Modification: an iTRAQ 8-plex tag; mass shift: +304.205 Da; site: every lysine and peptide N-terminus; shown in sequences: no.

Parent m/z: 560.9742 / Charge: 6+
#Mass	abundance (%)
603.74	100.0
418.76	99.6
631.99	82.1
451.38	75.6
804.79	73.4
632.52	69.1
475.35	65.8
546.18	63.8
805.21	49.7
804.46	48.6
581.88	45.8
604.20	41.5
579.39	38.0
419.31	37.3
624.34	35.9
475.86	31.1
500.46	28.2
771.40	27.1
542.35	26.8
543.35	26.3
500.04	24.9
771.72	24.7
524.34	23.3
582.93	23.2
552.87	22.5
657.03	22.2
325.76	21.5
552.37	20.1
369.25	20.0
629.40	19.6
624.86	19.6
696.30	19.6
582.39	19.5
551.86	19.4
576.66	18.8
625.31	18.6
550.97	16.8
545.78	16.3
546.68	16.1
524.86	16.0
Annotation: 451.38 (y1 +K), 579.39 (y2 +Q), 325.76 (y3^2 +A), 418.76 (y5^2 +GE), 475.35 (y6^2 +L), 524.86 (y7^2 +V), 581.88 (y8^2 +N), 624.34 (b3 +N[Deamidated]GF)
Ranked matches: {"N[Deamidated]GFIQSLKDDPSQSANVLGEAQK with an M+1 precursor": "more likely than not", "N[Deamidated]GFIQSLKDDPSQSAN[Deamidated]VLGEAQK": "less likely", "N[Deamidated]GFIQSLKDDPSQ[Deamidated]SANVLGEAQK": "less likely", "N[Deamidated]GFIQ[Deamidated]SLKDDPSQSANVLGEAQK": "less likely"}
Taxon: Staphylococcus aureus
Measured neutral mass: 3359.802 Da (M+1 peak)

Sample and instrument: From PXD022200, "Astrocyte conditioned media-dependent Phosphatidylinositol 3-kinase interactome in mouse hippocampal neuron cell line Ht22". The sample under study is from Mus musculus. Digestion was done with trypsin. Instrument: Orbitrap Fusion, CID. Fragments were measured at unit resolution, so match them within 0.5 m/z.